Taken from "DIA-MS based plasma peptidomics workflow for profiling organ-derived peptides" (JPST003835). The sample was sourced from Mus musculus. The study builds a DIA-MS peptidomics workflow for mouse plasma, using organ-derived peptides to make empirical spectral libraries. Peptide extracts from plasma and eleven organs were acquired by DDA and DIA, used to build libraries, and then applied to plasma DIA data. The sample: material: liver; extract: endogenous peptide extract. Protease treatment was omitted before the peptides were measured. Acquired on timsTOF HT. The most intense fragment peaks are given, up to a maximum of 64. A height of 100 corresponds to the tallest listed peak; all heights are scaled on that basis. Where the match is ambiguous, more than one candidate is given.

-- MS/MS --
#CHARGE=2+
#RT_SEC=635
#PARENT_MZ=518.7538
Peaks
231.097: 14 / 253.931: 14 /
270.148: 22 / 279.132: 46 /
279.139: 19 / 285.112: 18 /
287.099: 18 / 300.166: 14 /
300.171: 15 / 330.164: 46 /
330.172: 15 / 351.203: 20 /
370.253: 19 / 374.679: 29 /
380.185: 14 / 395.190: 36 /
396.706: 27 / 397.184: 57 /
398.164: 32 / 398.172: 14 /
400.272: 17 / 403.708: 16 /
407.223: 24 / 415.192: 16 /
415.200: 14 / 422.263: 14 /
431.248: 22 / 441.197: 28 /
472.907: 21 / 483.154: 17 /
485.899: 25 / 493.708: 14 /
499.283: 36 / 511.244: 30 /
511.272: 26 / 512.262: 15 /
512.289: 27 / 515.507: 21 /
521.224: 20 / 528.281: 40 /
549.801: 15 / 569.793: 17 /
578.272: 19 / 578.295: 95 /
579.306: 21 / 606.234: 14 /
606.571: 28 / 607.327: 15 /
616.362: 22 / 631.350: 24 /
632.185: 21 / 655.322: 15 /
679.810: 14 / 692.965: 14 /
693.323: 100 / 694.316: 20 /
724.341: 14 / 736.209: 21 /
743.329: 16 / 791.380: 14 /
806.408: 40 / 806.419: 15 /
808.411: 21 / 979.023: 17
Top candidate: ETLDNGKPY
Estimated probability: 0.99
Also possible: -
Modifications: none
Elemental formula: C45H69N11O17
Calculated monoisotopic mass: 1035.4873 Da
Precursor error: +5.5 ppm
Explained intensity: 27%
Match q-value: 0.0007
Organism: Mus musculus
Measured neutral mass: 1035.493 Da
Order not fixed by the main ion series: E1-T2, N5-K7, P8-Y9
Fragment assignments:
693.323 → y6
578.295 → y5
279.132 → y2
806.408 → y7
395.190 → y7-NH3^2
441.197 → b4-H2O
287.099 → DNG internal
403.708 → y7^2
415.192 → DNGK internal
231.097 → b2
300.166 → NGK internal